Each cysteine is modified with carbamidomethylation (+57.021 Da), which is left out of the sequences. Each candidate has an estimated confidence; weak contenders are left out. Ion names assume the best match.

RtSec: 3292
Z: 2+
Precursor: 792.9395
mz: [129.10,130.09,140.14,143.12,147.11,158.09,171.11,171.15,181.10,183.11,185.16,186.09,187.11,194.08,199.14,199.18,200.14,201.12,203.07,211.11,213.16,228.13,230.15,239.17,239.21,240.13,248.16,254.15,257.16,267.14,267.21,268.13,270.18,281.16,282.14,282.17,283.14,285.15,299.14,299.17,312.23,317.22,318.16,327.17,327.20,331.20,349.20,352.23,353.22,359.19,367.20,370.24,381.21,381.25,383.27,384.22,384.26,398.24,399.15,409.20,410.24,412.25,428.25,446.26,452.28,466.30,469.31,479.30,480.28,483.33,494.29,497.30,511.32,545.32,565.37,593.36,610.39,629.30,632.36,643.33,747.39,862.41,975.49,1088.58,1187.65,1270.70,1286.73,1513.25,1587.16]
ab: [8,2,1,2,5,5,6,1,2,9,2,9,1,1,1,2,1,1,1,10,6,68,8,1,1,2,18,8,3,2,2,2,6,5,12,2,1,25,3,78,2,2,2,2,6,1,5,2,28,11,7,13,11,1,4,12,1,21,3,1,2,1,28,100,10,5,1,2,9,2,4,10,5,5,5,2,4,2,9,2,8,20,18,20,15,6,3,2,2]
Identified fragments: y1 +K = 147.11, y2 +T = 248.16, y3 +T = 349.20, y4 +P = 446.26, y5 +V = 545.32, y6 +S = 632.36, y7 +D = 747.39, y8 +D = 862.41, y9 +I = 975.49, y10 +L = 1088.58, y11 +V = 1187.65, b2 +LN = 228.13, b3 +A = 299.17, b4 +V = 398.24, b5 +V = 497.30, b6 +L = 610.39, y1-H2O = 129.10, y1-NH3 = 130.09, y2-H2O = 230.15, y3-H2O = 331.20, y4-H2O = 428.25, b2-NH3 = 211.11, b3-H2O = 281.16, b3-NH3 = 282.14, b4-NH3 = 381.21, b5-H2O = 479.30, b5-NH3 = 480.28, b6-NH3 = 593.36, a2 = 200.14, a4 = 370.24, a5 = 469.31, int. AV-CO = 143.12, int. NA-CO = 158.09, int. AV = 171.11, int. VV-CO = 171.15, int. VL-CO = 185.16, int. NA = 186.09, int. SV = 187.11, int. VV = 199.14, int. DS = 203.07, int. VL = 213.16, int. AVV = 270.18, int. NAV = 285.15, int. VVL = 312.23, int. AVVL = 383.27, int. NAVV = 384.22
Putative IDs:
1. LNAVVLIDDSVPTTK, probability 99%
Molecular formula: C70H121N17O24
Precursor mass error: -7.9 ppm
Matched intensity: 79%
Backbone bonds with an ion: 13 of 14
Protein match: UBX domain-containing protein 2B (UBXN2B, Q14CS0)
Location: 244-258
Protein's organism: Homo sapiens
Neutral mass: 1583.864 Da

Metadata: The material is from Homo sapiens. Which fragmentation method? HCD.